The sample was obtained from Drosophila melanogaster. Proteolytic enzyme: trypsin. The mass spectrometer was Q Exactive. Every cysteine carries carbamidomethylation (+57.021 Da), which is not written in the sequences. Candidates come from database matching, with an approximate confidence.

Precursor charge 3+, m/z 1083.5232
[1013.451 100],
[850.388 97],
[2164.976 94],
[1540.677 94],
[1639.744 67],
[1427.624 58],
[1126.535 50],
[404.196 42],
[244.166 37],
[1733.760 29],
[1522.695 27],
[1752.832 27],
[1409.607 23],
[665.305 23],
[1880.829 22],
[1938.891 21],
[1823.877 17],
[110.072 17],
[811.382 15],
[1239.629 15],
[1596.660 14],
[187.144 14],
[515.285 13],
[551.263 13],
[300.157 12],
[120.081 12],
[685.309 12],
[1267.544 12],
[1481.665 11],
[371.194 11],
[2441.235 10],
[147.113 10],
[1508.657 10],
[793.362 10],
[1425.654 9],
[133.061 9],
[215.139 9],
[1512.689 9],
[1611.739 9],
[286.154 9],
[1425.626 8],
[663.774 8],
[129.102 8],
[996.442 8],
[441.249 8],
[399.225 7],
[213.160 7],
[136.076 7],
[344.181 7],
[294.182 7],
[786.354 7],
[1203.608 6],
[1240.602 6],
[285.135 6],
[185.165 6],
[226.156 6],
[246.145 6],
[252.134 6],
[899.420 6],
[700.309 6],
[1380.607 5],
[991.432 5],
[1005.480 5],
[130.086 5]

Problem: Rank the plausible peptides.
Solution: TIEVQCTDHEDVLVLADALLYGQNFCPK, 99%

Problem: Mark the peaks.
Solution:
1013.451,y8
850.388,y7
1540.677,b13
1639.744,b14
1427.624,b12
1126.535,y9
404.196,y3
244.166,y2
1522.695,b13-H2O
1752.832,b15
1409.607,b12-H2O
665.305,y5
1938.891,b17
1823.877,b16
110.072,H immonium
811.382,b14-H2O++
1239.629,y10
187.144,a2
551.263,y4
300.157,LAD internal
120.081,F immonium
371.194,LADA internal
147.113,y1
793.362,y6
215.139,b2
1512.689,a13
129.102,y1-H2O
399.225,VLAD internal
213.160,VL internal
136.076,Y immonium
344.181,b3
185.165,VL-CO internal
226.156,y2-H2O
1005.480,b18++
130.086,y1-NH3

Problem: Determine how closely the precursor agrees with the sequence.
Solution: Calculated m/z: 1083.5249; error: -1.6 ppm.

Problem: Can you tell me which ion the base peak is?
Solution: m/z 1013.451 represents y8, namely the last 8 residues (YGQNFCPK), charge 1+.